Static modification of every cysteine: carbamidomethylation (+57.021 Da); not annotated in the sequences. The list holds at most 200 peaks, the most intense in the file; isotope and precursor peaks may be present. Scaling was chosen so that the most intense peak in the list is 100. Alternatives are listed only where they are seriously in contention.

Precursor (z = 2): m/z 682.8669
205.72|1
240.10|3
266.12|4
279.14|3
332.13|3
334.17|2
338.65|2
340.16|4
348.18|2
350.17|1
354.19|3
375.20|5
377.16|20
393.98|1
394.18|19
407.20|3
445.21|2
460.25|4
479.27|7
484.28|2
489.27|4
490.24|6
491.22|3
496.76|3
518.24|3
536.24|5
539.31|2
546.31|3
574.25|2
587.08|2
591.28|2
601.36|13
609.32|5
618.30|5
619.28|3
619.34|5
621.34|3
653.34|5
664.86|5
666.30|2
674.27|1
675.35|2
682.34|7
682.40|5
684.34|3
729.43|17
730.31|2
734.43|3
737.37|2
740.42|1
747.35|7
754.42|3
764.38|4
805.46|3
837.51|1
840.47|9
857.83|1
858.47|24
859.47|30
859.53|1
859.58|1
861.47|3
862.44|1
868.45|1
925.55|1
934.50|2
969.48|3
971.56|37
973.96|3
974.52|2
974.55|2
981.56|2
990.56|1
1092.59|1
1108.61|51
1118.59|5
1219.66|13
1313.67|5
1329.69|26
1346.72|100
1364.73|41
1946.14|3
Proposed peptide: QQHIEQLLAER
Conf.: high
Mods: none
Molecular formula: C58H97N19O19
Precursor mass error: -1.1 ppm
Matched intensity: 45%
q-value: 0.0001
Residues whose order the peaks leave open: A9-R11
Labelled peaks:
mz,ion
375.20,y3+
601.36,y5+
729.43,y6+
858.47,y7+
971.56,y8+
1108.61,y9+
394.18,b3+
764.38,b6+
840.47,y7-H2O+
240.10,b2-NH3+
377.16,b3-NH3+
490.24,b4-NH3+
618.30,b5-H2O+
619.28,b5-NH3+
747.35,b6-NH3+
1364.73,prec+
266.12,QH internal

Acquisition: Derived from Homo sapiens. Proteins were cut into peptides with trypsin. Recorded on timsTOF Pro. Fragment m/z values are singly charged equivalents where a charge could be assigned, and as recorded otherwise.